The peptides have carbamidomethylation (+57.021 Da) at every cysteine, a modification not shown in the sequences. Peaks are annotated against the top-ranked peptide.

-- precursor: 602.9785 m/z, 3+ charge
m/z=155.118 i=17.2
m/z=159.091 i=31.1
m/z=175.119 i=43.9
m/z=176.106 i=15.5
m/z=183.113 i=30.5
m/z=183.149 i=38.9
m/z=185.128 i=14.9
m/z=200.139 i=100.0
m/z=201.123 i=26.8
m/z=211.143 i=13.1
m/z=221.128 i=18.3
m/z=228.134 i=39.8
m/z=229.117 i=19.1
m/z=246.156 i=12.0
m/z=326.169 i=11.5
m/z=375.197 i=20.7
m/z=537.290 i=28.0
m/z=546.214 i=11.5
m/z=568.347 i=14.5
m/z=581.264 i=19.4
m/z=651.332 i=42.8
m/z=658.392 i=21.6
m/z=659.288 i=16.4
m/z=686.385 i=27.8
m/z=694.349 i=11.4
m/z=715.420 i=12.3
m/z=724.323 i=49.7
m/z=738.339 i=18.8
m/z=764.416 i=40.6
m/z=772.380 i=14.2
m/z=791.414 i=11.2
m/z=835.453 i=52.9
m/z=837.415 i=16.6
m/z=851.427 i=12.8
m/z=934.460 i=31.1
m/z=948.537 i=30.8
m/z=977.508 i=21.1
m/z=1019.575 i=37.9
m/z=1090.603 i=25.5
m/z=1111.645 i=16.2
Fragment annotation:
- W immonium, 159.091
- y1, 175.119
- internal-LS-H2O, 183.113
- internal-AL, 185.128
- a2, 200.139
- internal-LS, 201.123
- b2, 228.134
- y2, 246.156
- y6 2+, 326.169
- y5, 537.290
- y6, 651.332
- y7, 764.416
- b15-H2O 2+, 772.380
- y8, 835.453
- y9, 948.537
- y10, 1019.575
- y11, 1090.603
Peptide call: NLSTDWAALALNGPHAR
Confidence: 0.99
Runners-up: none in contention
Modifications: none
Calculated mass: 1805.9173 Da
Precursor mass error: -2.0 ppm
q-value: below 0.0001
Organism: Ruegeria pomeroyi
Observed mass: 1805.914 Da
Order not fixed by the main ion series: N1-L2, S3-W6, G13-H15
Probable co-eluting peptide: MYHNILVPISFDAER, 3+, precursor 602.31. Ions: y3 375.197, b4 546.214, y6 724.323, y7 837.415, y8 934.460

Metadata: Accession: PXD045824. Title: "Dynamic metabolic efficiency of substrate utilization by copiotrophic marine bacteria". The study covers Alteromonas macleodii and Ruegeria pomeroyi DSS-3. Conditions of this sample: strain: DSS-3; material: cells; medium: acetate. The peptides come from proteins digested with trypsin. Instrument | Orbitrap Fusion.